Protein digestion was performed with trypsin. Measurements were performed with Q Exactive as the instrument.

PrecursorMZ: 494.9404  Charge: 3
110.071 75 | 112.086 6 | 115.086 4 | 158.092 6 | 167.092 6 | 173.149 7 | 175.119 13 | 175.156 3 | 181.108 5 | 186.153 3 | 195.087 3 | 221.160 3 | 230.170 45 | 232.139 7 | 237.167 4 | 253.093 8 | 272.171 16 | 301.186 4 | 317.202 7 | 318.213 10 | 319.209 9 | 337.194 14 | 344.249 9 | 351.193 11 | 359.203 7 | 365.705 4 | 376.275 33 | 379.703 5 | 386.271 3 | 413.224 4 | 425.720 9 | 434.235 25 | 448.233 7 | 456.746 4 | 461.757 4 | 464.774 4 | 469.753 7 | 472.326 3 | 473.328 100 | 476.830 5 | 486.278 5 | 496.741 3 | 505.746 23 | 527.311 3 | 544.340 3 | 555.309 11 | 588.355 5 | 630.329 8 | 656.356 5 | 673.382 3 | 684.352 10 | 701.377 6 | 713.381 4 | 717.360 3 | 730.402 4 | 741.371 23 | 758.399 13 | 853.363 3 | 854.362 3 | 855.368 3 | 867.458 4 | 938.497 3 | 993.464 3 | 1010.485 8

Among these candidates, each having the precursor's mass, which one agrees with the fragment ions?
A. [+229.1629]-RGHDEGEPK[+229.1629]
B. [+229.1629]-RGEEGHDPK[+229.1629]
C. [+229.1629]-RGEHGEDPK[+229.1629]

[+229.1629]-RGEEGHDPK[+229.1629], listed as B.

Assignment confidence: confident
Peak labels: y(1) +K[+229.1629] at 376.275 | y(2) +P at 473.328 | y(2) 2+ at 237.167 | y(3) +D at 588.355 | b(1) +[+229.1629]-R at 386.271 | b(4) +GEE at 701.377 | b(4) 2+ at 351.193 | b(5) +G at 758.399 | b(5) 2+ at 379.703 | b(6) 2+ +H at 448.233 | b(7) +D at 1010.485 | b(7) 2+ at 505.746 | b(3)-NH3 at 555.309 | b(4)-NH3 at 684.352 | b(5)-NH3 at 741.371 | b(7)-NH3 at 993.464 | b(7)-H2O 2+ at 496.741 | a(3) at 544.340 | a(4) at 673.382 | a(5) at 730.402 | int(GH-CO) at 167.092 | int(GH) at 195.087 | int(HD) at 253.093 | imm H at 110.071 | imm R-NH3 at 112.086 | tag ion at 230.170